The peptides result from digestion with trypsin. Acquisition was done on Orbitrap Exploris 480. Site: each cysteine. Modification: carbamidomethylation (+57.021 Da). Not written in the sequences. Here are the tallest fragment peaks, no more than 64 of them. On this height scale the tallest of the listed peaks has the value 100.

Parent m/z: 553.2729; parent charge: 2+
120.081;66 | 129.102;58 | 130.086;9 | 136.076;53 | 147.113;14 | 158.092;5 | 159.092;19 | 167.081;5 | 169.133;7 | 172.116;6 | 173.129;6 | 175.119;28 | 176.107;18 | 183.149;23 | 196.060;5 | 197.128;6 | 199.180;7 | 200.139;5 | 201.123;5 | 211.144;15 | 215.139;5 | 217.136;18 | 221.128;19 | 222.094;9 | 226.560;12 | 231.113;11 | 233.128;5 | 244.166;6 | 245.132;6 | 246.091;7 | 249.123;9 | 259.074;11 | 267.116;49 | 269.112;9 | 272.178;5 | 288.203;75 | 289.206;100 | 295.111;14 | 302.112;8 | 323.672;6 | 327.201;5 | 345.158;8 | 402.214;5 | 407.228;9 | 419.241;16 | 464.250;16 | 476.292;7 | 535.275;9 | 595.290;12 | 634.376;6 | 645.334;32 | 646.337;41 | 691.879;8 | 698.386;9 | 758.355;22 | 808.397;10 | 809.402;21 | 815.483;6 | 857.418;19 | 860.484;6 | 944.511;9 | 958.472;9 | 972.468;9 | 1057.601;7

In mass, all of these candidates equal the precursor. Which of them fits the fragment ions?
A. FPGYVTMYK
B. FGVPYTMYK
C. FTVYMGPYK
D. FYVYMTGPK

FTVYMGPYK, option C. Per candidate, the matched b and y ions number 3 for A, 2 for B, 8 for C and 3 for D.

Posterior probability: 0.99
Marked peaks: {"immonium F": 120.081, "y1-H2O+": 129.102, "y1-NH3+": 130.086, "immonium Y": 136.076, "y1+": 147.113, "a2+": 221.128, "b2-H2O+": 231.113, "b2+": 249.123, "y3+": 407.228, "y4+": 464.250, "y5+": 595.290, "y6+": 758.355, "y7+": 857.418, "y8+": 958.472}